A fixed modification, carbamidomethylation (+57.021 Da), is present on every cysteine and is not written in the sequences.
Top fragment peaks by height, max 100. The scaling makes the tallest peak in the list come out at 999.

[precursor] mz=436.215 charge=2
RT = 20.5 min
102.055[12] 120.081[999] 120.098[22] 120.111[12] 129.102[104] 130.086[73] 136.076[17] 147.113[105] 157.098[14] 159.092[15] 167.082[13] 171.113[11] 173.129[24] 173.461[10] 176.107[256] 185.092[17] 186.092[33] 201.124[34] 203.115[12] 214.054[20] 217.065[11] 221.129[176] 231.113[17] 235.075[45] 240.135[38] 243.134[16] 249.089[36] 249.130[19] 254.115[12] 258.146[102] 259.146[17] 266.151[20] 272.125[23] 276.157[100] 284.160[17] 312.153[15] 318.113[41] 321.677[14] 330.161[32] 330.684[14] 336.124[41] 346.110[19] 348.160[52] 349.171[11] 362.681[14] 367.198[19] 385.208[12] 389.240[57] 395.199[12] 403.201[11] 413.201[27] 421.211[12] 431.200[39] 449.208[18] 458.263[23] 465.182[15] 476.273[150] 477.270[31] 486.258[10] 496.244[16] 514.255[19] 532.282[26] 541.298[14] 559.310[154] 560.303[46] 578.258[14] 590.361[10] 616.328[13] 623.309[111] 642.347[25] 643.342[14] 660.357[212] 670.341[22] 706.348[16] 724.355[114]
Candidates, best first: {"FTM[Oxidation]SLEK": "confident"}
Molecular formula: C38H62N8O13S | Calculated monoisotopic mass: 870.4157 Da | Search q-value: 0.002 | Protein match: DNA polymerase III, beta subunit (dnaN, D5RAM5) | Protein positions: 129-135 | Protein's organism: Fusobacterium nucleatum
Explained peaks: {"imm F": 120.081, "y6-CH4SO+": 660.357, "a2+": 221.129, "y5-CH4SO+": 559.310, "y4+": 476.273, "y6+": 724.355, "y5+": 623.309, "y1+": 147.113, "y1-H2O+": 129.102, "y2-H2O+": 258.146, "y2+": 276.157, "y1-NH3+": 130.086, "y3+": 389.240, "internal M[Oxidation]SL": 348.160, "internal M[Oxidation]S": 235.075, "internal TM[Oxidation]S": 336.124, "internal TM[Oxidation]S-H2O": 318.113, "internal TM[Oxidation]": 249.089, "internal SL": 201.124, "internal SL-CO": 173.129, "y4-H2O+": 458.263, "internal TM[Oxidation]SL": 449.208, "b2-H2O+": 231.113, "internal LE": 243.134, "y6-H2O+": 706.348, "b4-H2O+": 465.182, "y6++": 362.681, "b5-H2O+": 578.258, "y6-CH4SO++": 330.684, "imm E": 102.055, "internal M[Oxidation]S-H2O": 217.065}

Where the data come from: The origin of the sample is Fusobacterium nucleatum subsp. nucleatum ATCC 23726. Recorded for this sample: strain: ATCC 23726. The peptides result from digestion with trypsin. Instrument used: Orbitrap Fusion. Fragmentation used: HCD.